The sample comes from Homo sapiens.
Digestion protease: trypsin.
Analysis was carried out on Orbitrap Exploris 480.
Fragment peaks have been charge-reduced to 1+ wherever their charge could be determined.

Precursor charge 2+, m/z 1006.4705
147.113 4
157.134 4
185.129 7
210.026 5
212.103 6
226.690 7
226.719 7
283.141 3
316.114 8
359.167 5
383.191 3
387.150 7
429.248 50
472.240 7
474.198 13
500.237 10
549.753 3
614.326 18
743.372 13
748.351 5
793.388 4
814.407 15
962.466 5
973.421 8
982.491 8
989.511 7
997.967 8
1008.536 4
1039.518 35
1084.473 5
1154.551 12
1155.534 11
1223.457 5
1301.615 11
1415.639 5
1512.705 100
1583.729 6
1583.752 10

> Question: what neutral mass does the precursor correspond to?
With 1.00728 as the proton mass, (m/z − 1.00728) × 2 = 2010.926 Da.

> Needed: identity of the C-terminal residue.
K, lysine.

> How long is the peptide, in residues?
20 residues in total.

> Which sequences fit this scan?
LAEDAPNFDGPAAEGQPGQK - 99%

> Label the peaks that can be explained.
ion	m/z
y15	1512.705
y4	429.248
y11	1039.518
y6	614.326
y8	814.407
y7	743.372
PNFD internal	474.198
y12	1154.551
y13	1301.615
y16	1583.752
b5	500.237
y10	982.491
AED internal	316.114
parent-NH3²⁺	997.967
b9	973.421
AEDA internal	387.150
b2	185.129
a5	472.240
PN internal	212.103
y15-NH3²⁺	748.351
y14	1415.639
a2	157.134
y1	147.113
APN internal	283.141

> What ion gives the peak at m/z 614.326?
m/z 614.326 is assigned as y6, that is, the last 6 residues (GQPGQK), charge 1+.

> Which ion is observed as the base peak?
m/z 1512.705 is assigned as y15, that is, the last 15 residues (PNFDGPAAEGQPGQK), charge 1+.

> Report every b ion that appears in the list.
b2, b5 and b9.

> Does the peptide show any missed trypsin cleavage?
None present.